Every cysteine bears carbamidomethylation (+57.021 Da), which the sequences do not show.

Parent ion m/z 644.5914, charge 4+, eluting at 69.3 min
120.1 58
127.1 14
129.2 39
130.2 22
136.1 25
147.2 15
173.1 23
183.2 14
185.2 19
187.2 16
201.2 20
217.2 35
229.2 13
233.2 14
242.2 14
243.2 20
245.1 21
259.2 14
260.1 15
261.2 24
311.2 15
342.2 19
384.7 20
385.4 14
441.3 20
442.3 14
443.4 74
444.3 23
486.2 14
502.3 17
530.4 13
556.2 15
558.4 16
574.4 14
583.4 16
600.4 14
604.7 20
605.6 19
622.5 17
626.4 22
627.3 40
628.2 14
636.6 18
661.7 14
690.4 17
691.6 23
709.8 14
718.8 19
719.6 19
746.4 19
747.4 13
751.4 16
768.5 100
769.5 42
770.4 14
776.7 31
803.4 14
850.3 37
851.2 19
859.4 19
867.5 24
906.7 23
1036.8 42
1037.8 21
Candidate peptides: {"GDSPFPYIFDDIVNKVPIDPAKK": "99%"}
Modified residues: none
Molecular formula: C121H183N27O35
Theoretical neutral mass: 2574.3370 Da
Matched intensity: 47%
Cleavages seen: 12 of 22
Protein: Uncharacterized protein (A0A913YLN5)
Protein's organism: Exaiptasia diaphana
Observed mass: 2574.336 Da
Order not fixed by the main ion series: G1-D2, P4-F5, P6-Y7, I12-K15, P17-I18, P20-K22
Marked peaks:
120.1 58 F immonium
127.1 14 none
129.2 39 y1-H2O
130.2 22 none
136.1 25 Y immonium
147.2 15 y1
173.1 23 b2
183.2 14 none
185.2 19 none
187.2 16 none
201.2 20 none
217.2 35 none
229.2 13 none
233.2 14 none
242.2 14 b3-H2O
243.2 20 none
245.1 21 none
259.2 14 none
260.1 15 b3
261.2 24 none
311.2 15 none
342.2 19 none
384.7 20 none
385.4 14 none
441.3 20 none
442.3 14 none
443.4 74 y4
444.3 23 y4 13C
486.2 14 b5-H2O
502.3 17 none
530.4 13 none
556.2 15 none
558.4 16 y5
574.4 14 none
583.4 16 b6-H2O
600.4 14 none
604.7 20 none
605.6 19 none
622.5 17 none
626.4 22 none
627.3 40 none
628.2 14 none
636.6 18 none
661.7 14 y12++
690.4 17 none
691.6 23 none
709.8 14 none
718.8 19 none
719.6 19 none
746.4 19 b7-H2O
747.4 13 none
751.4 16 none
768.5 100 y7
769.5 42 y7 13C
770.4 14 none
776.7 31 y14++
803.4 14 none
850.3 37 y15++
851.2 19 none
859.4 19 b8-H2O
867.5 24 y8
906.7 23 y16++
1036.8 42 y18++
1037.8 21 none

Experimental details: Species of origin: Exaiptasia diaphana. Sample conditions: material: host tissue fraction (symbionts removed). Cleaved with trypsin. Fragmentation: HCD; instrument: Orbitrap Fusion Lumos. Fragments were measured at unit resolution, so match them within 0.5 m/z.